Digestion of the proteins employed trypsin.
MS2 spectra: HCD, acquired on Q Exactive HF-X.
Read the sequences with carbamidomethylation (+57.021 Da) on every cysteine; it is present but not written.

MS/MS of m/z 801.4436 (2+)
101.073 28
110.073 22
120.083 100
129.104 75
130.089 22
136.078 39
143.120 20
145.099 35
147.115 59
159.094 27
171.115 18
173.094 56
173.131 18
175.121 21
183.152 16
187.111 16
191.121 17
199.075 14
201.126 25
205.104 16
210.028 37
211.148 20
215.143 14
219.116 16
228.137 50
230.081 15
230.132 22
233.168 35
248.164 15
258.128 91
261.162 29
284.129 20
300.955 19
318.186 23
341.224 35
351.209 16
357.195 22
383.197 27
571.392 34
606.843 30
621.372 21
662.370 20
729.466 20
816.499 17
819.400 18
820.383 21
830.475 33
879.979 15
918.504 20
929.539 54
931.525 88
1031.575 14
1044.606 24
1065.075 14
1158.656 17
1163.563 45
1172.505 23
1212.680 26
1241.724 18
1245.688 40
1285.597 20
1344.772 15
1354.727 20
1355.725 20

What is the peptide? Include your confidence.
- WAVSNIN(deam)SGTPLLTK (confident)

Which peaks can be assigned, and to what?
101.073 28 ?
110.073 22 ?
120.083 100 ?
129.104 75 y1-H2O
130.089 22 y1-NH3
136.078 39 ?
143.120 20 ?
145.099 35 ?
147.115 59 y1
159.094 27 immonium W
171.115 18 ?
173.094 56 ?
173.131 18 ?
175.121 21 ?
183.152 16 ?
187.111 16 ?
191.121 17 ?
199.075 14 ?
201.126 25 ?
205.104 16 ?
210.028 37 ?
211.148 20 ?
215.143 14 ?
219.116 16 ?
228.137 50 ?
230.081 15 ?
230.132 22 a2
233.168 35 ?
248.164 15 y2
258.128 91 b2
261.162 29 ?
284.129 20 ?
300.955 19 ?
318.186 23 ?
341.224 35 ?
351.209 16 ?
357.195 22 b3
383.197 27 ?
571.392 34 y5
606.843 30 ?
621.372 21 ?
662.370 20 ?
729.466 20 y7
816.499 17 y8
819.400 18 ?
820.383 21 ?
830.475 33 ?
879.979 15 ?
918.504 20 ?
929.539 54 ?
931.525 88 y9
1031.575 14 ?
1044.606 24 y10
1065.075 14 ?
1158.656 17 y11
1163.563 45 ?
1172.505 23 ?
1212.680 26 ?
1241.724 18 ?
1245.688 40 y12
1285.597 20 ?
1344.772 15 ?
1354.727 20 b13
1355.725 20 b13 isotope

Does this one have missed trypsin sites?
Zero missed sites.

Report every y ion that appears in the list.
y1, y2, y5, y7, y8, y9, y10, y11 and y12.

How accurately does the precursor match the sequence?
Error +16.6 ppm vs. calculated m/z 801.4303.

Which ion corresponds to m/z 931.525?
The annotation at m/z 931.525 is y9, which stands for the last 9 residues (NSGTPLLTK), charge 1+.